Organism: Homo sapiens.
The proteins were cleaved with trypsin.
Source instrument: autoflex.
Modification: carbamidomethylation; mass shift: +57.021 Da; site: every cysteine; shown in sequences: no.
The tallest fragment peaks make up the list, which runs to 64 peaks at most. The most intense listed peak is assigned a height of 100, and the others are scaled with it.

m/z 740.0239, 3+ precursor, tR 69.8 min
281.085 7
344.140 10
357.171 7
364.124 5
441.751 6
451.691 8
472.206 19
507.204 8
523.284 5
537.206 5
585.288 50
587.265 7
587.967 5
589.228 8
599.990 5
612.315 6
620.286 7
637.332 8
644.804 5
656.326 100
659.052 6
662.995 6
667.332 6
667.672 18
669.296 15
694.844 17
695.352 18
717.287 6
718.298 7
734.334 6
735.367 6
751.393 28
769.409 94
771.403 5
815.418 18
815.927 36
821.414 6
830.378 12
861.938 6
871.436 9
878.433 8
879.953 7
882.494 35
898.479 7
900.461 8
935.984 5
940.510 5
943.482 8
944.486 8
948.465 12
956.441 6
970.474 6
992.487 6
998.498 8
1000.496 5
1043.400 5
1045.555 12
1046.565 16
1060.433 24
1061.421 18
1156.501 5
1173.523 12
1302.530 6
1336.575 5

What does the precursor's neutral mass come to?
The calculation (m/z − 1.00728) × 3 returns 2217.050 Da.

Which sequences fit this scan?
W(diox)NQQQLDDLYLIAICHR [fairly confident]

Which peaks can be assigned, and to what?
441.751: y7^2+, 472.206: y3, 507.204: int DDLY, 523.284: y8^2+, 585.288: y4, 589.228: b4, 637.332: y10^2+, 656.326: y5, 667.332: y16^3+, 694.844: y11^2+, 695.352: y11^2+ 13C, 717.287: b5, 751.393: y12^2+, 769.409: y6, 815.418: y13^2+, 830.378: b6, 882.494: y7, 943.482: y15^2+, 1000.496: y16^2+, 1043.400: b8-17, 1045.555: y8, 1060.433: b8, 1156.501: b9-17, 1173.523: b9, 1336.575: b10